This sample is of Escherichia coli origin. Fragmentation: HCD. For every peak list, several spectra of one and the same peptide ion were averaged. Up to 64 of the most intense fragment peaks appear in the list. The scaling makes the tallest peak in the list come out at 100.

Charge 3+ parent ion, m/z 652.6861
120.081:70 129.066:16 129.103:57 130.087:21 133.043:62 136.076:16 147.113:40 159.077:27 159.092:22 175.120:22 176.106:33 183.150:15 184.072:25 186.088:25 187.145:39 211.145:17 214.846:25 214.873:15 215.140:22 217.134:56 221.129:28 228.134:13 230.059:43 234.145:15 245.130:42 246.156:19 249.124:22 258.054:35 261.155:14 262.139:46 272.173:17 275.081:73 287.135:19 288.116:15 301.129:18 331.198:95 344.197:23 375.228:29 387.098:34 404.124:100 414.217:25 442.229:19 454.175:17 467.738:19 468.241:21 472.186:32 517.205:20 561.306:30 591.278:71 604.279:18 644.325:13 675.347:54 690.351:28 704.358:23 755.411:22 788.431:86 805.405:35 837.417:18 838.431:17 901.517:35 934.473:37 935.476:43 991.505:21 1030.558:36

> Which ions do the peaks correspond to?
175.120 y1 | 246.156 y2 | 591.278 y5 | 704.358 y6 | 805.405 y7 | 991.505 y9 | 215.140 b2 | 755.411 b6 | 287.135 y5-H2O++ | 187.145 a2 | 159.092 Imm-W

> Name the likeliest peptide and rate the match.
TLKPWEPLSVTLSEEAR
Assignment confidence: 99%

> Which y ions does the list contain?
y1, y2, y5, y6, y7 and y9.

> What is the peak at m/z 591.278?
m/z 591.278 corresponds to y5, i.e. the last 5 residues (SEEAR), charge 1+.

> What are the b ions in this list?
b2 and b6.